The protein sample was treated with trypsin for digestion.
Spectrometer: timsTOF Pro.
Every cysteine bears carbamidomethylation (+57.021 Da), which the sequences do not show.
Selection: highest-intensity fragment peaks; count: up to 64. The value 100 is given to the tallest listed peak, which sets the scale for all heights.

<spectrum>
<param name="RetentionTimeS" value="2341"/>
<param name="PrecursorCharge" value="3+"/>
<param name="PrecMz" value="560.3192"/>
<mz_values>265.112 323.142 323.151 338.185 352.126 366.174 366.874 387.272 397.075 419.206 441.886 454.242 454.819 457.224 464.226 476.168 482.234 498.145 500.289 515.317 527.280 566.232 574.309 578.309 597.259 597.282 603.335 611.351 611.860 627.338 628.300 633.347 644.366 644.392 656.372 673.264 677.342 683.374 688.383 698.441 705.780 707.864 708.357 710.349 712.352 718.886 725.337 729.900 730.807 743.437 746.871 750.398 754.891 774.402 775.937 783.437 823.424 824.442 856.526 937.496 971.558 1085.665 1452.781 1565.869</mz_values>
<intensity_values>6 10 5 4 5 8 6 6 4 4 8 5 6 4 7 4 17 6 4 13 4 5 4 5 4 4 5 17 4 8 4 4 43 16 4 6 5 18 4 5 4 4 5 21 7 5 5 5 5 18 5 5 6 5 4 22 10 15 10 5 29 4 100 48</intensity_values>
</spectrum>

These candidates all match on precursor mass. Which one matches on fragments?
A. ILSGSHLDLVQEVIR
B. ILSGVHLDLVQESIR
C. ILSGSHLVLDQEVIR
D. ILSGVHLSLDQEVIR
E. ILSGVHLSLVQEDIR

Candidate A: ILSGSHLDLVQEVIR. Matched ions (b and y): 11 for A, 4 for B, 8 for C, 6 for D and 4 for E.

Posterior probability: 0.99
Annotation: y13 at 1452.78; y14 at 1565.87; y5 at 644.37; y8 at 971.56; y14^2 at 783.44; y6 at 743.44; y12^2 at 683.37; y10^2 at 611.35; b8 at 823.42; y7 at 856.53; y5-17 at 627.34; internal-HLD at 366.17; y3 at 387.27; internal-SHL at 338.19